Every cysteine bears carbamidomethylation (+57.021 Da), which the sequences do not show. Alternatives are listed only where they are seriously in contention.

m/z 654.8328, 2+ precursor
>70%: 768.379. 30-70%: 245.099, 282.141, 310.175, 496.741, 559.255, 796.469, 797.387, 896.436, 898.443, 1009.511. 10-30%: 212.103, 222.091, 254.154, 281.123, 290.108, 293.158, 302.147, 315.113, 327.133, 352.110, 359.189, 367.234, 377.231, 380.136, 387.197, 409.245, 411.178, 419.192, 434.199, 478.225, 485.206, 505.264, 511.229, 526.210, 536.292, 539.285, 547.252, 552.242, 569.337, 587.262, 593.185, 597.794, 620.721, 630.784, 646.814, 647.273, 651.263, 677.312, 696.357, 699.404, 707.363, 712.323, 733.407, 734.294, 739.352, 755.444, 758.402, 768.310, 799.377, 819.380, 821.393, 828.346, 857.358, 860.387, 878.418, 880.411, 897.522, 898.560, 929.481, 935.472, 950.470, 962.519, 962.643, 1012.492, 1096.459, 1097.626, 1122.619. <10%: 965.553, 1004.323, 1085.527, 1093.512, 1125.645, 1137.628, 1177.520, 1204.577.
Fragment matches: 282.141 [b3-H2O], 310.175 [y2], 496.741 [y8-NH3^2+], 505.264 [y8^2+], 768.379 [y6], 799.377 [b7], 878.418 [y7-H2O], 896.436 [y7], 1009.511 [y8], 1122.619 [y9]
Plausible peptides: {"EGILQEESIYK": "very strong, 99%"}
Modifications: none
Precursor mass error: -7.5 ppm
Bond coverage: 6 of 10
Neutral mass: 1307.651 Da
Residues whose order the peaks leave open: E1-G2, S8-I9, Y10-K11

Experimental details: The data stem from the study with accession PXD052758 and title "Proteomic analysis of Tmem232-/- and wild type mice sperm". Source species: Mus musculus. Sample details: material: sperm from caudal epididymis; time: 8 weeks old; multiplexed genotypes: Tmem232 knockout and wild type. Enzymatic digestion was performed using trypsin. What were the spectra measured on? timsTOF Pro. Fragments with a clear isotope pattern were recalculated as singly charged ions.